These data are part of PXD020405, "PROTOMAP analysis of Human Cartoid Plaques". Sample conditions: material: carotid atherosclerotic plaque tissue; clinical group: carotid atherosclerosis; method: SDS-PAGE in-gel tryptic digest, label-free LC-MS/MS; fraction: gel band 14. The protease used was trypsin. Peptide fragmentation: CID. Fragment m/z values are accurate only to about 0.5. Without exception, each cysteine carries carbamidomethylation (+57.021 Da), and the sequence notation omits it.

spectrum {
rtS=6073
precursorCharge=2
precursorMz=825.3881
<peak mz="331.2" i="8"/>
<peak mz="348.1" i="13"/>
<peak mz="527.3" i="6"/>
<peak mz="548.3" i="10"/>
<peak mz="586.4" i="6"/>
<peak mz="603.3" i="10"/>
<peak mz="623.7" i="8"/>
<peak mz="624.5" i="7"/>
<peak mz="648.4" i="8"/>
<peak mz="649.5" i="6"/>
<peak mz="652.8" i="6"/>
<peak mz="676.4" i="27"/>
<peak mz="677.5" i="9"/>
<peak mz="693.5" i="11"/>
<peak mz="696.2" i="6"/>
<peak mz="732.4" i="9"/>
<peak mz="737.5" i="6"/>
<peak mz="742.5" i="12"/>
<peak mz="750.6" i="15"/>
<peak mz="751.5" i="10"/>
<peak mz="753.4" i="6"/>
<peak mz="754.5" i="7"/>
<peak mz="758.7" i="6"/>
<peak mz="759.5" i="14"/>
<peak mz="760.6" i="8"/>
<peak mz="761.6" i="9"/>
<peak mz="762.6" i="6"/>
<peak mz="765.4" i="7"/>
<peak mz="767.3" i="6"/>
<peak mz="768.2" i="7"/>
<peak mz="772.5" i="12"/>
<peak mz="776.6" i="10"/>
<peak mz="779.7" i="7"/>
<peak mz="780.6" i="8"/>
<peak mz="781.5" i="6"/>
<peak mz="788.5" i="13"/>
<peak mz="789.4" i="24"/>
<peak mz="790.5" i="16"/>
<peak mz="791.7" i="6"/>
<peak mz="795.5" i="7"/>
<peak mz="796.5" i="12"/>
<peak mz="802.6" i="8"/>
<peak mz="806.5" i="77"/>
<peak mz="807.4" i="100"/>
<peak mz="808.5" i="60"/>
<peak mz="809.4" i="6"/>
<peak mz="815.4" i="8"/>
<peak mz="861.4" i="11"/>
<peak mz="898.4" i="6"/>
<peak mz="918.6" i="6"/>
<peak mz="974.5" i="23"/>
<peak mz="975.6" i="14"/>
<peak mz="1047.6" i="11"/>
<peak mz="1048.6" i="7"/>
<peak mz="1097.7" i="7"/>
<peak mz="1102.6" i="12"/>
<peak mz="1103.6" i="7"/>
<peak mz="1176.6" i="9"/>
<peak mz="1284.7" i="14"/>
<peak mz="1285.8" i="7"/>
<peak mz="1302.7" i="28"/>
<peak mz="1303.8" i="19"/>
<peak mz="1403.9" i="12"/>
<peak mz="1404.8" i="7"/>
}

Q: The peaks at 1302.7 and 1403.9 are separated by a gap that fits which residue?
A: The two peaks differ by 101.2; this matches threonine (T), residue mass 101.0.

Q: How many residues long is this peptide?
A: 14 residues long.

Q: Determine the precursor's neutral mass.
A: 1648.762 Da, calculated as (m/z − 1.00728) × 2.

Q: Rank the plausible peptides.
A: CAELEEELKTVTNN
ID confidence: 99%
Lower-ranked matches: none found

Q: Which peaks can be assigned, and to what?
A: y(3)-NH3 (331.2), y(3) (348.1), y(5) (548.3), b(5) (603.3), y(6) (676.4), y(6) isotope (677.5), b(6) (732.4), b(13)++ (759.5), y(7)-NH3 (772.5), y(7) (789.4), y(7) isotope (790.5), b(7) (861.4), y(8) (918.6), b(8) (974.5), b(8) isotope (975.6), y(9) (1047.6), y(9) isotope (1048.6), b(9) (1102.6), b(9) isotope (1103.6), y(10) (1176.6), b(11)-H2O (1284.7), b(11) (1302.7), b(11) isotope (1303.8), b(12) (1403.9), b(12) isotope (1404.8)

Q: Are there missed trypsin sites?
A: 1 missed, following K9.